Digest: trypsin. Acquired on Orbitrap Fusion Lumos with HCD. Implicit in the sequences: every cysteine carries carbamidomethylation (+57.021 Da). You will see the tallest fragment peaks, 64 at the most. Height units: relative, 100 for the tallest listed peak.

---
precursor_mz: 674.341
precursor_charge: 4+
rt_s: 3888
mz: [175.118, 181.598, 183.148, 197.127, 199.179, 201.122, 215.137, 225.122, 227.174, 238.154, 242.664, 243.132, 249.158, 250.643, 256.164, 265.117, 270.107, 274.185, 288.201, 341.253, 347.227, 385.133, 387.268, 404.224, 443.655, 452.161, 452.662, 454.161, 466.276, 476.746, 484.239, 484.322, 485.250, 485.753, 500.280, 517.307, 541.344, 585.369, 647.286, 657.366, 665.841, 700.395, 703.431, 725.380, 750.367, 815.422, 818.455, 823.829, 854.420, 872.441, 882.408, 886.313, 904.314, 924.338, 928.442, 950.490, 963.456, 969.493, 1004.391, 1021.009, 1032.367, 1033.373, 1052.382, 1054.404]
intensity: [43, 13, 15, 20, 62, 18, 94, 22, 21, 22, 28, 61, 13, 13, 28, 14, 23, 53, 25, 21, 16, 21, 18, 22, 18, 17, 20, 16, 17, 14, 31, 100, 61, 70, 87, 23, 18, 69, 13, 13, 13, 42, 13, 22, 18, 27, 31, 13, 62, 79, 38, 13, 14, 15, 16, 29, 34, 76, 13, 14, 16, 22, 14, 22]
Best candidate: (fo)-KVLESAIANAEHNDGADIDDLKVTK (25%) / K(fo)VLESAIANAEHNDGADIDDLKVTK (10%)
The peaks do not settle the modification site.
Explained peaks for the first candidate:
m/z 238.154: b2-H2O
m/z 256.164: b2
m/z 341.253: a3
m/z 347.227: y3
m/z 466.276: y8(2+)
m/z 703.431: y6
m/z 818.455: y7
m/z 882.408: b17(2+)
m/z 963.456: y18(2+)